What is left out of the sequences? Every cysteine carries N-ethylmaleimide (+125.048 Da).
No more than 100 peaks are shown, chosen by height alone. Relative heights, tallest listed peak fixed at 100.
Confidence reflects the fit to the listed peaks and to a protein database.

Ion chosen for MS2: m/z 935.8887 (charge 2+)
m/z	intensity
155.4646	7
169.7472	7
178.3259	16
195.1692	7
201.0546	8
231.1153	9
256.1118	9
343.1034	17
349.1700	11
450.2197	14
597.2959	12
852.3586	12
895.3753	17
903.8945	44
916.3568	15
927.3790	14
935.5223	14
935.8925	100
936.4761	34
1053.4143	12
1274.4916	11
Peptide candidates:
- NCLTNFHGM[Oxidation]DFTSDK | 90%
Modified residues: oxidation on M9; Mass error: -1.8 ppm; Matched intensity: 27%; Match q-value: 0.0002; Species: Rhodotorula toruloides; Stretches of unproven order: N1-C2, L3-F6, G8-D10, S13-K15
Peak annotations:
- 343.10: b2
- 349.17: y3
- 450.22: y4
- 597.30: y5
- 916.36: y8
- 927.38: precursor-NH3²⁺
- 1053.41: y9
- 1274.49: b10

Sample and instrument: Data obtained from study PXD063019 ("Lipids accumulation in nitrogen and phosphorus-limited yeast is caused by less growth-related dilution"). The study covers Yarrowia lipolytica and Rhodotorula toruloides. Sample details: strain: IFO0880; material: cells; method: label-free data-dependent acquisition, Orbitrap Fusion Lumos. Cleavage enzyme: trypsin. These are HCD spectra.